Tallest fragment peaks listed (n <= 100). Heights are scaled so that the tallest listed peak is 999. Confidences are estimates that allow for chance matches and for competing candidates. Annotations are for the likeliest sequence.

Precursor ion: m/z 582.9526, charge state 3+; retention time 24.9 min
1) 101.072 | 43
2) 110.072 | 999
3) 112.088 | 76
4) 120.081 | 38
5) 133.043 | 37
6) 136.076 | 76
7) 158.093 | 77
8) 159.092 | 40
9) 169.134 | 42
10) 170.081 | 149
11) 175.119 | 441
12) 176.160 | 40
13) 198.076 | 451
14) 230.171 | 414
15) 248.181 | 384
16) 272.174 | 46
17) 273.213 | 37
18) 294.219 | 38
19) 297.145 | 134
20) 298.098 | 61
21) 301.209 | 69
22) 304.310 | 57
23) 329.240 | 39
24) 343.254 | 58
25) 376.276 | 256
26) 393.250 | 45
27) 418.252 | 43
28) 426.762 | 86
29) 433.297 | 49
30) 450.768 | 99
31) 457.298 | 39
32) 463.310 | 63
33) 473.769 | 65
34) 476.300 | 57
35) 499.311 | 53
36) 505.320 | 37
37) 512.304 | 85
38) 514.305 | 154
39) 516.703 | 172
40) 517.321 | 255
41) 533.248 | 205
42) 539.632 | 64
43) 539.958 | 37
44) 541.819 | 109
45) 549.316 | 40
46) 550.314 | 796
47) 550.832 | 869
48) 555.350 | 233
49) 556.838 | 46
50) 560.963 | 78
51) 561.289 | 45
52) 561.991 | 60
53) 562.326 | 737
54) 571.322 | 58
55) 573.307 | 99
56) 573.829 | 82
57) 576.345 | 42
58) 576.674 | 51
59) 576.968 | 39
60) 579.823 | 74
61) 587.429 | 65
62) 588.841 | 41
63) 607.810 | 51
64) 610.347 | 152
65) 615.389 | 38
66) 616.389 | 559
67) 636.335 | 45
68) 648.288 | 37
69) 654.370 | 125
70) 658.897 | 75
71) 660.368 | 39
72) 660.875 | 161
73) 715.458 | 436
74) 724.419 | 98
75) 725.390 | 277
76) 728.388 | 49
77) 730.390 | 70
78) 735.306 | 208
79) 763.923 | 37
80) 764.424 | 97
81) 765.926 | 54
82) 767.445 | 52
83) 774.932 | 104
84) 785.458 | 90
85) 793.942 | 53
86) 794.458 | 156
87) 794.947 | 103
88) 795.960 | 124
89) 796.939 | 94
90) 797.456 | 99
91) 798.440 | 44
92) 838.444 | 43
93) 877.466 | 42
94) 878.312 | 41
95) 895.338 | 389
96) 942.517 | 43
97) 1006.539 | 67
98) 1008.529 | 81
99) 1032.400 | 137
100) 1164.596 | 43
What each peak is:
ion	m/z
imm. H	110.072
b4	616.389
y1	175.119
b5	715.458
intact tag	230.171
y7	895.338
b3	517.321
y6	735.306
y4	533.248
y8²⁺	516.703
y8	1032.400
b6²⁺	426.762
y1-NH3	158.093
imm. R-NH3	112.088
b3-H2O	499.311
b9²⁺	607.810
b2	418.252
y7-NH3	878.312
imm. W	159.092
imm. C(cam)	133.043
Sequence: (+229.16)-TSVVVHC(+57.02)SDGWDR
Probability correct: 99%
Mass error: +0.1 ppm
Share of listed intensity explained: 34%
Cleavages seen: 8 of 12
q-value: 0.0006

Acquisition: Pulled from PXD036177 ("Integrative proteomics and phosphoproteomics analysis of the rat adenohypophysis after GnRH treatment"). Sample species: Rattus norvegicus. Sample details: material: adenohypophysis; multiplexed conditions: negative control and GnRH (gonadorelin) treated. Enzymatic digestion was performed using trypsin. Note that the data were acquired on Q Exactive HF with HCD fragmentation.